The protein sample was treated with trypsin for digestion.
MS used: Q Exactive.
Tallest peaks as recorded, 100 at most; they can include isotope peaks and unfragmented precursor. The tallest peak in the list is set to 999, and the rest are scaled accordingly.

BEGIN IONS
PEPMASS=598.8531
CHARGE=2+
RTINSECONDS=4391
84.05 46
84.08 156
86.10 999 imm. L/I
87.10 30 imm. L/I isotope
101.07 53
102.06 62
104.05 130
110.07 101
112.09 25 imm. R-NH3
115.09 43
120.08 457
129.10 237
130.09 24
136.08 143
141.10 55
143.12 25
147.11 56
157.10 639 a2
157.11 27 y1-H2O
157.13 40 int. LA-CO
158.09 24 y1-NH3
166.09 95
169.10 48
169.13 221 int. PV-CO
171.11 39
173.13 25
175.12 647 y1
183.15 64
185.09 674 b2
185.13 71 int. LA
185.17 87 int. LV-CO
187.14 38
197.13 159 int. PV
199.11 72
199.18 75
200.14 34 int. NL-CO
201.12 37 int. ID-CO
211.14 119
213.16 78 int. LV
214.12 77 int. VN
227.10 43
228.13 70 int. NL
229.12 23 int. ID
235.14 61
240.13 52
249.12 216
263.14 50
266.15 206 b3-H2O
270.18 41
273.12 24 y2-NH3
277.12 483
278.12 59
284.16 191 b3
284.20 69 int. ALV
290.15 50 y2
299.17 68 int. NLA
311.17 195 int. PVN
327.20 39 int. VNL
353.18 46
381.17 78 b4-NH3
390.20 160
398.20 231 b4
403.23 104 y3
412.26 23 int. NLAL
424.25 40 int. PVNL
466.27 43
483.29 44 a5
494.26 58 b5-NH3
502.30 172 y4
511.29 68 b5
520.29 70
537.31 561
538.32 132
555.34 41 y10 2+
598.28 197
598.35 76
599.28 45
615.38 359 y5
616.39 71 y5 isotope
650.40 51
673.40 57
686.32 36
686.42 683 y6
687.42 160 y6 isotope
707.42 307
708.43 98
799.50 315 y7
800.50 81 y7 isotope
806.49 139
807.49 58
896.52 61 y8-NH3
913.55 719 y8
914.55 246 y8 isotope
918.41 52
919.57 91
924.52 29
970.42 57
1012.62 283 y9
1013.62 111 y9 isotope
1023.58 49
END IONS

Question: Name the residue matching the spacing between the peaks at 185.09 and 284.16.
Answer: The step is 99.07; valine (V) has residue mass 99.07 and matches it.

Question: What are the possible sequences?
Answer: SPVNLALVIDR - 0.99

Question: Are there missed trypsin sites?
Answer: None.

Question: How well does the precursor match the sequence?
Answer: Compared with the calculated m/z (598.8535), the error amounts to -0.7 ppm.

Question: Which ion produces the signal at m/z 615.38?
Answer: m/z 615.38 corresponds to y5, i.e. the last 5 residues (LVIDR), charge 1+.